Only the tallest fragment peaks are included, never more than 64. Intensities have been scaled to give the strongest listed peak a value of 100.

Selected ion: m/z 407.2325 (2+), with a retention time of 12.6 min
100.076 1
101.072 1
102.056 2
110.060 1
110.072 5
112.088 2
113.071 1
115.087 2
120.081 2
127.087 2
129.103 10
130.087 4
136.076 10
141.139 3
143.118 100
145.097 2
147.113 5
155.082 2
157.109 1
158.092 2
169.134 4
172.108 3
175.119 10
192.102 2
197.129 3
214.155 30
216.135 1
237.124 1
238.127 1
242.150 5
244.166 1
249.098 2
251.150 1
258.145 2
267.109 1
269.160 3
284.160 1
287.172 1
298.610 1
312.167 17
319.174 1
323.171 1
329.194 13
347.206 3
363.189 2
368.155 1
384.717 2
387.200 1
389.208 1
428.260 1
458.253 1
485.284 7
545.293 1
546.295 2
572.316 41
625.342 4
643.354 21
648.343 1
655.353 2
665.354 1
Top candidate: [+57.0215]-LASGVPGR (highly likely, 85%); or other (less likely, 15%)
Formula: C34H60N12O11
Calculated monoisotopic mass: 812.4505 Da
Backbone bonds with an ion: 6 of 7
Observed mass: 812.450 Da
Residues whose order the peaks leave open: P6-G7
Fragment matches: 112.088 (immonium R-NH3); 127.087 (PG-CO internal); 143.118 (a1); 155.082 (PG internal); 157.109 (y1-H2O); 158.092 (y1-NH3); 169.134 (VP-CO internal); 175.119 (y1); 197.129 (VP internal); 214.155 (a2); 242.150 (b2); 312.167 (y3-NH3); 329.194 (y3); 428.260 (y4); 485.284 (y5); 572.316 (y6); 625.342 (y7-H2O); 643.354 (y7)

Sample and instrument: Digest: trypsin. Fragmentation: HCD; instrument: Q Exactive HF.